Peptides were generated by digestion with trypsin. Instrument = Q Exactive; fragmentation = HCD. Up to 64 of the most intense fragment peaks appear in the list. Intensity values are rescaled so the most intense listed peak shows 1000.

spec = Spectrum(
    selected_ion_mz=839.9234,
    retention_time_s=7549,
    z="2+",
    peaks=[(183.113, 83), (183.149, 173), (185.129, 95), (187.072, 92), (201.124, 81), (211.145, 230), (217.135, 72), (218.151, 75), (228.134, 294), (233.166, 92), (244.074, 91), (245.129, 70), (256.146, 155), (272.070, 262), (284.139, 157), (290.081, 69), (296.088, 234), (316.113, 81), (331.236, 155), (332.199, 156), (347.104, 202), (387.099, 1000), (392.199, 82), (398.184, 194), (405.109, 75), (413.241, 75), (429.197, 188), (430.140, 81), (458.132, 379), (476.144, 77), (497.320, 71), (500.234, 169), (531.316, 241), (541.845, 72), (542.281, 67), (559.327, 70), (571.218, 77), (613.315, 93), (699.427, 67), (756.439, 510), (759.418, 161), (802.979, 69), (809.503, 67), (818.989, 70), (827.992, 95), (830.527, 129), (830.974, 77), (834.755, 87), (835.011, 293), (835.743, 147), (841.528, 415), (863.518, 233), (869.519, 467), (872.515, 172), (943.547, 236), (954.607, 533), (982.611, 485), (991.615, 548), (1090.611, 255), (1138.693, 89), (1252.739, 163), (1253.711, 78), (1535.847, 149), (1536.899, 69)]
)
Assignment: EC[Carbamidomethyl]DALFALLDAELAK
Chance of being right: 0.99
Alternative assignments: -
Explained intensity: 35%; Measured neutral mass: 1677.832 Da
Peak identities: 201.12 y2-NH3 | 218.15 y2 | 272.07 b2-H2O | 290.08 b2 | 316.11 int(DAE) | 331.24 y3 | 332.20 int(ALF) | 347.10 int(C[Carbamidomethyl]DA) | 387.10 b3-H2O | 405.11 b3 | 413.24 int(ALLD) | 429.20 int(LDAE) | 458.13 b4-H2O | 476.14 b4 | 531.32 y5 | 571.22 b5-H2O | 759.42 y7 | 872.52 y8 | 943.55 y9 | 1090.61 y10